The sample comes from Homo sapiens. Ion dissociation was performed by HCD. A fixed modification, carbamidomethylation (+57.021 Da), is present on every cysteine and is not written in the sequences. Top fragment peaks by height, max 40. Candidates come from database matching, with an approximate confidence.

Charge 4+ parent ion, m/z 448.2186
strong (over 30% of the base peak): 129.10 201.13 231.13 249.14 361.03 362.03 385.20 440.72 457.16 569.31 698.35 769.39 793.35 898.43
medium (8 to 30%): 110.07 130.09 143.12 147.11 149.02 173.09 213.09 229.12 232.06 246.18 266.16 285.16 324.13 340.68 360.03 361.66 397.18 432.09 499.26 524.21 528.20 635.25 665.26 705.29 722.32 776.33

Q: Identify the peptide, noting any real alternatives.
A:
  KHPDEDAVEAEGHEVK, probability 0.99

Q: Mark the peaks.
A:
- immonium H, 110.07
- y1-H2O, 129.10
- y1-NH3, 130.09
- y1, 147.11
- int(VE-CO), 201.13
- int(PD), 213.09
- int(VE), 229.12
- y2, 246.18
- b2-NH3, 249.14
- b2, 266.16
- y5++, 285.16
- int(EGH), 324.13
- y6-H2O++, 340.68
- b6++, 361.66
- y7++, 385.20
- b7++, 397.18
- y8-H2O++, 440.72
- int(PDED), 457.16
- y9++, 499.26
- int(PDEDA), 528.20
- y5, 569.31
- y6, 698.35
- b6-NH3, 705.29
- b6, 722.32
- y7, 769.39
- b7-NH3, 776.33
- b7, 793.35
- y8, 898.43

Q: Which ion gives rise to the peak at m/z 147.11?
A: Ion: y1. m/z: 147.11. Corresponds to the last residue (K), charge 1+.